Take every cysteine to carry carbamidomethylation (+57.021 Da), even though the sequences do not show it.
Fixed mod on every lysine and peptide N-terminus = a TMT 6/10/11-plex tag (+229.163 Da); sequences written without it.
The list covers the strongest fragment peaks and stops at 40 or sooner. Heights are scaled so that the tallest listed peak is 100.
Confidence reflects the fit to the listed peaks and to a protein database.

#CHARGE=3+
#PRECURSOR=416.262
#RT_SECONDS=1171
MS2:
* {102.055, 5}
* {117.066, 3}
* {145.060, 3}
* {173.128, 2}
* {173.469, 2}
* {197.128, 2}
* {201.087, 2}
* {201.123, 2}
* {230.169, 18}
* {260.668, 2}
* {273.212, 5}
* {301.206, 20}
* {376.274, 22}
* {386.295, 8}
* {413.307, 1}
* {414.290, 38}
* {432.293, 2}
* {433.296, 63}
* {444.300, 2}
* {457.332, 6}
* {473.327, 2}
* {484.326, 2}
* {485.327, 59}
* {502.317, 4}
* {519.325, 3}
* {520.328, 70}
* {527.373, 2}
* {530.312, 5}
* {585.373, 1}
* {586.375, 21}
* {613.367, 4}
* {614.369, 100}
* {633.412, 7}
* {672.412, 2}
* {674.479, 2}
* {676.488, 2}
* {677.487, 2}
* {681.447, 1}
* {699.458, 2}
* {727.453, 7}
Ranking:
- AIAELSGK	0.99
Theoretical neutral mass: 1245.7698 Da
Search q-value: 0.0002
From protein: RRM domain-containing protein (CTHT_0034440, G0S6C7)
Protein positions: 109-116
Residues whose order the peaks leave open: none
Marked peaks:
- y(1), 376.274
- y(2), 433.296
- y(3), 520.328
- y(3)++, 260.668
- y(4), 633.412
- b(1), 301.206
- b(2), 414.290
- b(3), 485.327
- b(4), 614.369
- b(5), 727.453
- y(3)-H2O, 502.317
- a(1), 273.212
- a(2), 386.295
- a(3), 457.332
- a(4), 586.375
- a(5), 699.458
- SG-CO internal, 117.066
- SG internal, 145.060
- LS-CO internal, 173.128
- AE internal, 201.087
- LS internal, 201.123
- imm. E, 102.055
- cleaved tag, 230.169

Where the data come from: Sample origin: Thermochaetoides thermophila. The sample: strain: CGMCC 3.17990; material: mycelium; medium: CCM medium; time: 3 days growth; temperature: 30, 50 and 55 °C mixed in one TMT set; fraction: 9. Peptides were generated by digestion with trypsin. The peptide ions were fragmented by HCD; the mass spectrometer was Q Exactive Plus.